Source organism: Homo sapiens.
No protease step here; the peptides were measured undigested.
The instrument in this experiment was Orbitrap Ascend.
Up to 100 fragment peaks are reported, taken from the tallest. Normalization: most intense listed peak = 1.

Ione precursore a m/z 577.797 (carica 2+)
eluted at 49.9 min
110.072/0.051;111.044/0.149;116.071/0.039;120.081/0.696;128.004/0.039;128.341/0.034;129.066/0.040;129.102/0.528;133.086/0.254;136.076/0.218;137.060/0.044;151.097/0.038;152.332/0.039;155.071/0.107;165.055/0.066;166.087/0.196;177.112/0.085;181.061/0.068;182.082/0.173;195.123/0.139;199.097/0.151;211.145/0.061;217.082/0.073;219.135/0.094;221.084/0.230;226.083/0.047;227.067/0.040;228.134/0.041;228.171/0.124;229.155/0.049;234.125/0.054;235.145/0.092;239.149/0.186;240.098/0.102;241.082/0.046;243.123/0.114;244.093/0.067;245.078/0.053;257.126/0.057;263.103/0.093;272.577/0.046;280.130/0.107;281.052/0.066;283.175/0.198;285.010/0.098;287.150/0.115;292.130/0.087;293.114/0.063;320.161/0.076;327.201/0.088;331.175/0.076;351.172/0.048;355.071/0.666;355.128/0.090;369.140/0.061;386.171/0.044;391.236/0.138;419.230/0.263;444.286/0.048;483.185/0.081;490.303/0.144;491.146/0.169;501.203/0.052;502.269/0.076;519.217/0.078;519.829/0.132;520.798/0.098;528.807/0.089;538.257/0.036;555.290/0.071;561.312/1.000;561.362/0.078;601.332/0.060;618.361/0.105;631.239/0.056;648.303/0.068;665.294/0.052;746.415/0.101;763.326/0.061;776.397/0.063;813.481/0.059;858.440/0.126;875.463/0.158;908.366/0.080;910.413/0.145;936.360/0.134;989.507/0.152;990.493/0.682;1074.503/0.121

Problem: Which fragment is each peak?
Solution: 166.087 = y1+ +F, 280.130 = y2+ +N, 665.294 = y5+ +QQE, 228.171 = b2+ +VK, 391.236 = b3+ +Y, 490.303 = b4+ +V, 618.361 = b5+ +Q, 746.415 = b6+ +Q, 875.463 = b7+ +E, 989.507 = b8+ +N, 263.103 = y2-NH3+, 519.217 = y4-H2O+, 211.145 = b2-NH3+, 601.332 = b5-NH3+, 858.440 = b7-NH3+, 386.171 = internal QQE, 120.081 = F immonium, 136.076 = Y immonium

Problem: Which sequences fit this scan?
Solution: VKYVQQENF 99%

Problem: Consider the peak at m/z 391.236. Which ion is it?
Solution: The annotation at m/z 391.236 is b3+, which stands for the first 3 residues (VKY), charge 1+.

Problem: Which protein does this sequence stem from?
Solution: Inactive rhomboid protein 1 (RHBDF1, Q96CC6), residues 451 to 459.